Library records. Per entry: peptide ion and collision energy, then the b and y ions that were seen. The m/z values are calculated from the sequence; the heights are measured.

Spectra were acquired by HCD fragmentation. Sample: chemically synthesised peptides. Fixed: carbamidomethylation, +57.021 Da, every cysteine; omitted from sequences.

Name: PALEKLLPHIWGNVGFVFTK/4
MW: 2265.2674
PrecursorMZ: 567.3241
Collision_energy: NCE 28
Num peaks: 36
147.113 4 y1
169.097 3 b2
247.652 3 y4^2
248.160 8 y2
282.181 2 b3
321.186 6 y5^2
349.697 2 y6^2
383.247 2 b7^2
395.229 21 y3
399.231 2 y7^2
411.224 3 b4
433.592 2 b11^3
452.599 2 b12^3
490.614 15 b13^3
494.297 28 y4
500.303 5 b9^2
523.636 2 b14^3
539.319 3 b5
542.644 2 b15^3
556.845 7 b10^2
576.659 1 y15^3
641.366 24 y5
649.885 5 b11^2
652.403 3 b6
678.395 10 b12^2
698.387 59 y6
735.417 100 b13^2
751.401 3 y13^2
765.487 7 b7
784.951 7 b14^2
797.456 3 y7
813.462 14 b15^2
864.485 1 y15^2
886.996 6 b16^2
968.520 1 y9
1112.683 2 b10

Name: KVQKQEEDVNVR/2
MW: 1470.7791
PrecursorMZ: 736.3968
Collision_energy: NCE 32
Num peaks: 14
175.119 17 y1
356.229 26 b3
484.324 18 b4
487.299 61 y4
602.326 27 y5
622.815 21 y10^2
672.349 24 y11^2
731.368 25 y6
860.411 66 y7
985.495 18 b8
988.469 100 y8
1116.564 85 y9
1244.623 27 y10
1343.691 20 y11

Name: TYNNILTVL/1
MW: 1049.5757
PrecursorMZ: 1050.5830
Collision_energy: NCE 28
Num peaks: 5
265.118 11 b2
493.204 51 b4
606.288 100 b5
719.372 26 b6
820.420 14 b7

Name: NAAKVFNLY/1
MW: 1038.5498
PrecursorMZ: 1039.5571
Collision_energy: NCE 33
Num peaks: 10
186.087 71 b2
257.124 73 b3
295.165 4 y2
385.219 31 b4
484.288 100 b5
631.356 35 b6
745.399 9 b7
783.440 11 y6
854.477 3 y7
858.483 9 b8